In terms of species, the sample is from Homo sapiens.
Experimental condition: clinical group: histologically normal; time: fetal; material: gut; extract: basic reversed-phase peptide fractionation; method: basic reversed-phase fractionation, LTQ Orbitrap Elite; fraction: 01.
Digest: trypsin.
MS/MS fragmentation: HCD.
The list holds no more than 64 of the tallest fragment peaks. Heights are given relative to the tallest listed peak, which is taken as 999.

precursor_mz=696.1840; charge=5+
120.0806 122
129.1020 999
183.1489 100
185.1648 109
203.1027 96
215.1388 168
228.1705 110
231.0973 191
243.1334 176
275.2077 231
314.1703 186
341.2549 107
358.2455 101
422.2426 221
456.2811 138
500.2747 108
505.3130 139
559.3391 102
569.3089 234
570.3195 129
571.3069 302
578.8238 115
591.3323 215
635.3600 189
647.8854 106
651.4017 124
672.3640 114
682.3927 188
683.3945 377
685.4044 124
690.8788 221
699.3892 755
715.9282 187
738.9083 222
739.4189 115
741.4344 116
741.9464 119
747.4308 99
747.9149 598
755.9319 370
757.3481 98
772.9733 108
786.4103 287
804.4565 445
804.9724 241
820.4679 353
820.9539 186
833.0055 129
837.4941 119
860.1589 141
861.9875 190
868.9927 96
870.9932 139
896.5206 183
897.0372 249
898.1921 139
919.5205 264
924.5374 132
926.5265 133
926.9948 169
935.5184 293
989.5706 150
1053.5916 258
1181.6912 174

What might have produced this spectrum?
1. KVIDDTNITRLQLETEIEALKEELLFM[Oxidation]KK - almost certain

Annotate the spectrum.
120.0806	immonium F
129.1020	y1-H2O
203.1027	internal ET-CO
215.1388	internal IT
228.1705	b2
231.0973	internal ET
243.1334	internal LE
275.2077	y2
314.1703	internal IEA
341.2549	b3
358.2455	y3-CH4SO
422.2426	y3
456.2811	b4
500.2747	internal LKEE
505.3130	y4-CH4SO
569.3089	y4
571.3069	b5
578.8238	b10^2+
591.3323	y9^2+
635.3600	b11^2+
647.8854	y10^2+
672.3640	b6
682.3927	y5
683.3945	y11^2+
690.8788	b12-NH3^2+
699.3892	b12^2+
738.9083	y12-H2O^2+
747.4308	b13-NH3^2+
747.9149	y12^2+
755.9319	b13^2+
786.4103	b7
804.4565	y13^2+
820.4679	b14^2+
860.1589	y21^3+
861.9875	b15-H2O^2+
868.9927	y14^2+
870.9932	b15^2+
924.5374	y7
926.9948	b16-NH3^2+
989.5706	y8-CH4SO

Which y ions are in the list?
y2, y3, y4, y5, y7, y9, y10, y11, y12, y13, y14 and y21.

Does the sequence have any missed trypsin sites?
4 altogether: after K1, R10, K21 and K28.

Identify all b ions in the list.
b2, b3, b4, b5, b6, b7, b10, b11, b12, b13, b14 and b15.

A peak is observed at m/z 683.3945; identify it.
The signal at m/z 683.3945 is annotated y11^2+: the last 11 residues (ALKEELLFMKK), charge 2+.